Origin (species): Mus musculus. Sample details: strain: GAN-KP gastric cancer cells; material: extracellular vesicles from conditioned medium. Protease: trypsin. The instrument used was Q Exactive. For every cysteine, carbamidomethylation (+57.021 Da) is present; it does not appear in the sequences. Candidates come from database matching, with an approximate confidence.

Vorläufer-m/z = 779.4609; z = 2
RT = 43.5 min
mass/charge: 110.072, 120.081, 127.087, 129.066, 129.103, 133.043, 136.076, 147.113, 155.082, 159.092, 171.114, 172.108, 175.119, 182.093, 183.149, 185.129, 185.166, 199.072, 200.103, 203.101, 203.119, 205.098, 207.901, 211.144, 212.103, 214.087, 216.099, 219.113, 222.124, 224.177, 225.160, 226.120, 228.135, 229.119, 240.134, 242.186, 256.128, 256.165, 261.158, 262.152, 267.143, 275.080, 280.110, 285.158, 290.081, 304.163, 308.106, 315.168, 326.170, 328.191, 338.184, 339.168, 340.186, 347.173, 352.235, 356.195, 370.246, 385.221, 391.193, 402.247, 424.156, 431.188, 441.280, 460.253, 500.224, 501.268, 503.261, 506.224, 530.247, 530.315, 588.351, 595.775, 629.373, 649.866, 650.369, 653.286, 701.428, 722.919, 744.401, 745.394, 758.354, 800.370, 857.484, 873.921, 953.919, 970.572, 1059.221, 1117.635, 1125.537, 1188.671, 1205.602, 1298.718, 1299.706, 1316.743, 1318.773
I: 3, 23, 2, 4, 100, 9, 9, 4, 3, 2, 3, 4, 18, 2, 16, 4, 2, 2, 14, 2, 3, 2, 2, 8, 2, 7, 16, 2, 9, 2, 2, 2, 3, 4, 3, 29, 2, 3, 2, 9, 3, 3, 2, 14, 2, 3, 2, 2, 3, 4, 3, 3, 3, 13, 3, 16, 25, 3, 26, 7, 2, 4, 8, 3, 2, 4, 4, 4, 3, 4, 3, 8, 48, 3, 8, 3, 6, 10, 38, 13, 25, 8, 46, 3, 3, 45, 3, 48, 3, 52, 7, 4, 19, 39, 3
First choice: LKQAFLLDVQNIR (prob. 99%)
Modified residues: none
Molecular formula: C71H120N20O19
Bonds covered: 10 of 12
Protein match: Prominin 1 (Prom1, G5E8G5)
Location: 668-680
Neutral mass: 1556.907 Da
Stretches of unproven order: V9-Q10, N11-I12
Explained peaks:
175.119,y1 +R
402.247,y3 +NI
629.373,y5 +VQ
744.401,y6 +D
857.484,y7 +L
970.572,y8 +L
1117.635,y9 +F
1188.671,y10 +A
1316.743,y11 +Q
722.919,y12^2+ +K
242.186,b2 +LK
370.246,b3 +Q
441.280,b4 +A
588.351,b5 +F
701.428,b6 +L
385.221,y3-NH3
1298.718,y11-H2O
1299.706,y11-NH3
649.866,y11-H2O^2+
224.177,b2-H2O
225.160,b2-NH3
352.235,b3-H2O
172.108,internal-QA-CO
200.103,internal-QA
219.113,internal-AF
228.135,internal-VQ
229.119,internal-LD
261.158,internal-FL
347.173,internal-QAF
356.195,internal-QNI
460.253,internal-QAFL
120.081,F immonium